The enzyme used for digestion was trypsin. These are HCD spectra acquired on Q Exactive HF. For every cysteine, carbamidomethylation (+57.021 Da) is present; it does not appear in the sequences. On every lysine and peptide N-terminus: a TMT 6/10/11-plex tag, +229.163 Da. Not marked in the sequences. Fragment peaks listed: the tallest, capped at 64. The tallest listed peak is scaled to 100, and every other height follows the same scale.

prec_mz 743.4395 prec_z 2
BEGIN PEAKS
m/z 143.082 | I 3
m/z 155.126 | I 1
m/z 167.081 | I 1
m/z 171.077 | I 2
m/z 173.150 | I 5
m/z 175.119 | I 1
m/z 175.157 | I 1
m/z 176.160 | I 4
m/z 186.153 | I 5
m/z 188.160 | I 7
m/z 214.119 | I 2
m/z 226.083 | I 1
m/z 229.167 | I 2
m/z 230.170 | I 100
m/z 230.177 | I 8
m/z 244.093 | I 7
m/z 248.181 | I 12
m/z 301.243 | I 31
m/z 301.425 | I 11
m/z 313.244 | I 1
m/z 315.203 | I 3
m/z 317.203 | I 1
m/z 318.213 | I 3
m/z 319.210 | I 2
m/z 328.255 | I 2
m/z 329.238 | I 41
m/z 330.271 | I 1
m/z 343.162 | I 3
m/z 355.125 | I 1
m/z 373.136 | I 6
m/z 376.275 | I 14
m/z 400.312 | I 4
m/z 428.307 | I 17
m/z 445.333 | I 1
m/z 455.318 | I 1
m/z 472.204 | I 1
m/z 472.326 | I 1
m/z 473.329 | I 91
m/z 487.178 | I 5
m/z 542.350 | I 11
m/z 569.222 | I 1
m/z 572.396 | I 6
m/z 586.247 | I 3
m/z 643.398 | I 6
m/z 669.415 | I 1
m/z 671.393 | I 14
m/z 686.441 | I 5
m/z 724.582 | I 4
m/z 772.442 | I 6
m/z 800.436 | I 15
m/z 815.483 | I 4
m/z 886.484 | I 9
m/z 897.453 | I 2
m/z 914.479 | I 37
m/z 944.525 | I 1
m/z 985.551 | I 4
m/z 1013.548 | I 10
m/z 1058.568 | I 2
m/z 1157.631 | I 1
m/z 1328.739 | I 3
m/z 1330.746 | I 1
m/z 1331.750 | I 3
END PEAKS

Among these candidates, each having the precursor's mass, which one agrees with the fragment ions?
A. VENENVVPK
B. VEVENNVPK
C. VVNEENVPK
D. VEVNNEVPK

Best fit: C
The number of matched b and y ions is 7 for A, 9 for B, 15 for C and 9 for D.

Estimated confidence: 99%
Labelled peaks:
| m/z | ion |
|---|---|
| 214.119 | internal-VN |
| 226.083 | internal-NE-H2O |
| 230.170 | whole tag |
| 244.093 | internal-NE |
| 301.243 | a(1) |
| 329.238 | b(1) |
| 343.162 | internal-VNE |
| 355.125 | internal-NEE-H2O |
| 373.136 | internal-NEE |
| 376.275 | y(1) |
| 400.312 | a(2) |
| 428.307 | b(2) |
| 455.318 | y(2)-H2O |
| 472.204 | internal-VNEE |
| 473.329 | y(2) |
| 487.178 | internal-NEEN |
| 542.350 | b(3) |
| 572.396 | y(3) |
| 643.398 | a(4) |
| 669.415 | y(4)-NH3 |
| 671.393 | b(4) |
| 686.441 | y(4) |
| 772.442 | a(5) |
| 800.436 | b(5) |
| 815.483 | y(5) |
| 886.484 | a(6) |
| 897.453 | b(6)-NH3 |
| 914.479 | b(6) |
| 944.525 | y(6) |
| 985.551 | a(7) |
| 1013.548 | b(7) |
| 1058.568 | y(7) |
| 1157.631 | y(8) |